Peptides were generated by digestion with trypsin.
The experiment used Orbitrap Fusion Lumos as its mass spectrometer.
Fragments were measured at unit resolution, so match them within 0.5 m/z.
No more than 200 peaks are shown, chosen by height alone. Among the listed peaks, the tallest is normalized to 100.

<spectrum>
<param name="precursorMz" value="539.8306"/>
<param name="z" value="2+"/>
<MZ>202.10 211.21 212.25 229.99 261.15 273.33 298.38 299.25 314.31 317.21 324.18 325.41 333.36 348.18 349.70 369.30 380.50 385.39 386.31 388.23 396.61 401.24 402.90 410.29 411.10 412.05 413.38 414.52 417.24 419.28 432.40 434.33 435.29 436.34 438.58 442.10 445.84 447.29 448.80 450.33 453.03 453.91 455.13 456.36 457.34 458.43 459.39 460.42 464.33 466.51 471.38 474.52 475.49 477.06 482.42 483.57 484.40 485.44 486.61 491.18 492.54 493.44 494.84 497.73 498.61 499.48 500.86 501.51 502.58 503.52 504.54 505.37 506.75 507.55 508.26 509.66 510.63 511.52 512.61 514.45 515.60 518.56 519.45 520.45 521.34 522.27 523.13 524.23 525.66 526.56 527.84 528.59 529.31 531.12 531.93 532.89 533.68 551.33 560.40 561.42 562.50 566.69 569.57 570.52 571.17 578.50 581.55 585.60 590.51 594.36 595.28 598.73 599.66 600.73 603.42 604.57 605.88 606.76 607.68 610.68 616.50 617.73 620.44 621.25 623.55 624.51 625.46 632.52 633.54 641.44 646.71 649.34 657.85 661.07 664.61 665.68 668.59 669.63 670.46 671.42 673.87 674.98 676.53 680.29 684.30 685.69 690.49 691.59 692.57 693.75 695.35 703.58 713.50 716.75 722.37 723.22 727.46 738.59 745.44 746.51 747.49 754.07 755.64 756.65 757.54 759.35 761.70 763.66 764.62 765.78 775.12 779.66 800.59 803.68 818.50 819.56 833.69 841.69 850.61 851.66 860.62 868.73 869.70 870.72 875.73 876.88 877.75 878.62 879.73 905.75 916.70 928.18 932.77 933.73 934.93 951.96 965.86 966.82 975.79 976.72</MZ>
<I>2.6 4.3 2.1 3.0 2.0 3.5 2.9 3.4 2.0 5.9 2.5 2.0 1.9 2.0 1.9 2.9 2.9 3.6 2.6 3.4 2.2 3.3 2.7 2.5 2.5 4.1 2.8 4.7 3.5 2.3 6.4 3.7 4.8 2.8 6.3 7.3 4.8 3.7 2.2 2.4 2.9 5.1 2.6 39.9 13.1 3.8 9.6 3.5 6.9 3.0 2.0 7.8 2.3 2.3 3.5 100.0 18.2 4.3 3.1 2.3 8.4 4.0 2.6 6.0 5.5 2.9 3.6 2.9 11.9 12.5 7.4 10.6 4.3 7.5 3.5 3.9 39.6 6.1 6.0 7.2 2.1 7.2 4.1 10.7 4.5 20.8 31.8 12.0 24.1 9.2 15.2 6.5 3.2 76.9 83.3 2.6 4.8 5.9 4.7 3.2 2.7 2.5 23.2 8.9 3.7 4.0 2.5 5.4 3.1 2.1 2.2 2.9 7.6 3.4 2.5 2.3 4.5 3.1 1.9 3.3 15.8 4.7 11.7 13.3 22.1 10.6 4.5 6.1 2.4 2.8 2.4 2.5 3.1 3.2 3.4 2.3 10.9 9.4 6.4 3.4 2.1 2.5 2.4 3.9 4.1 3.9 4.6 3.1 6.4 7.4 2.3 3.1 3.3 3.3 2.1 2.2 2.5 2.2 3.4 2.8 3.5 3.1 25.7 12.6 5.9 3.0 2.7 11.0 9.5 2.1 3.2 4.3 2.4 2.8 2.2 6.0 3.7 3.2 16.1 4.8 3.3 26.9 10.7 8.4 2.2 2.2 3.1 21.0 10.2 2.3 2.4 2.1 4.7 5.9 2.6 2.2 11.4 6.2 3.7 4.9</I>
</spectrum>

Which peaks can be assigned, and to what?
456.36 = y4 | 457.34 = y4 isotope | 483.57 = y9(2+) | 492.54 = b5-18 | 510.63 = b5 | 511.52 = b5 isotope | 531.12 = parent-18(2+) | 569.57 = y5 | 570.52 = y5 isotope | 623.55 = b6 | 624.51 = b6 isotope | 668.59 = y6 | 755.64 = y7 | 756.65 = y7 isotope | 868.73 = y8 | 869.70 = y8 isotope | 932.77 = b9 | 965.86 = y9 | 966.82 = y9 isotope

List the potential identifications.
{"IPISVLPPDK": 0.99}

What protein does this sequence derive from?
Uncharacterized protein (SELMODRAFT_444521, D8SAC2), residues 95 to 104 (shared; other genes: 3).

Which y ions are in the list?
y4, y5, y6, y7, y8 and y9.

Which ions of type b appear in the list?
b5, b6 and b9.

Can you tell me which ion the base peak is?
m/z 483.57 is identified as y9(2+), representing the last 9 residues (PISVLPPDK), charge 2+.